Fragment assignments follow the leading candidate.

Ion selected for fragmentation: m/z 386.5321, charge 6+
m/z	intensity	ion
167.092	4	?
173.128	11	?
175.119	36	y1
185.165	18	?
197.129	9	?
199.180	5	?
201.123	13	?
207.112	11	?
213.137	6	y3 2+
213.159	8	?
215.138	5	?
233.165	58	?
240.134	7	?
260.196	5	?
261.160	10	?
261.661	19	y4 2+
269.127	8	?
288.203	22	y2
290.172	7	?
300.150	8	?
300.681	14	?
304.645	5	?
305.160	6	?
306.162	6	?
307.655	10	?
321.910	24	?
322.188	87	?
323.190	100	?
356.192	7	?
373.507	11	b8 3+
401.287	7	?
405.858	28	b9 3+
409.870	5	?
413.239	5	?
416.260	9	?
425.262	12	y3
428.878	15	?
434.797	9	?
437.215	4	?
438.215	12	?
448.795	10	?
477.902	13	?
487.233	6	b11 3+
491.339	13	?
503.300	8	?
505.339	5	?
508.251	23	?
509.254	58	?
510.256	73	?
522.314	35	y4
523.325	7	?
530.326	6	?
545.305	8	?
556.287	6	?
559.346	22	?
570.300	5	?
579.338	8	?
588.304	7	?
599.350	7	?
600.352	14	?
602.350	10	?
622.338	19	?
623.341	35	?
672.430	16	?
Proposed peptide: SRH[+57.0215]EEHERPPFVAYPHLR - very low; or [+57.0215]-SRHEEHERPPFVAYPHLR - very low
Same sequence; the site is what is uncertain.
Observed mass: 2313.149 Da

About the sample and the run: The sample originates from Mus musculus. Experimental condition: genotype: wild type. The proteins were cleaved with trypsin. Note that the data were acquired on Q Exactive Plus with HCD fragmentation.